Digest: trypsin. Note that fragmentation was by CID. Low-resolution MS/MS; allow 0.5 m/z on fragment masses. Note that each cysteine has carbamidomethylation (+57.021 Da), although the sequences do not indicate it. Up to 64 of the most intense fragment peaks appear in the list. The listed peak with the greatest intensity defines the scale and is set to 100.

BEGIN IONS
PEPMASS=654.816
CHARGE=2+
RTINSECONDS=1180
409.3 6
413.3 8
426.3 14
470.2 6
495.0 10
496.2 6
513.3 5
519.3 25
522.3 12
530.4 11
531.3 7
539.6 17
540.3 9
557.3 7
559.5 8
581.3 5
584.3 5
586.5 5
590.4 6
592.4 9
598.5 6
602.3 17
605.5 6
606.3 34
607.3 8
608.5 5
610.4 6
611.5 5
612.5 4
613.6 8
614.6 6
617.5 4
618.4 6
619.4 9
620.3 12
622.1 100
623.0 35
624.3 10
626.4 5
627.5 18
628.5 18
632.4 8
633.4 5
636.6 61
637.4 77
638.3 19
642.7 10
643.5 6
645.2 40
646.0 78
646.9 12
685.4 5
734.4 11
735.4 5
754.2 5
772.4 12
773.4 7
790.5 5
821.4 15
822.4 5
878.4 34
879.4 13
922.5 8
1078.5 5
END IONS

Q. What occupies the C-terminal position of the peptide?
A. K, lysine.

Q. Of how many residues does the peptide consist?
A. Residues: 13.

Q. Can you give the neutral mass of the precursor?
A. 1307.617 Da, which is the difference m/z − 1.00728 multiplied by 2.

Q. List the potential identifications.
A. ETSLGSQSPSTSK
Certainty: firm, 99%

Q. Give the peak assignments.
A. b4-H2O 413.3; b5-H2O 470.2; y5 519.3; b6-H2O 557.3; y12²⁺ 590.4; y6 606.3; y6 M+1 607.3; precursor-H2O²⁺ 646.0; b7-H2O 685.4; y7 734.4; y7 M+1 735.4; b8-H2O 772.4; b8 790.5; y8 821.4; y8 M+1 822.4; y9 878.4; y9 M+1 879.4; y11 1078.5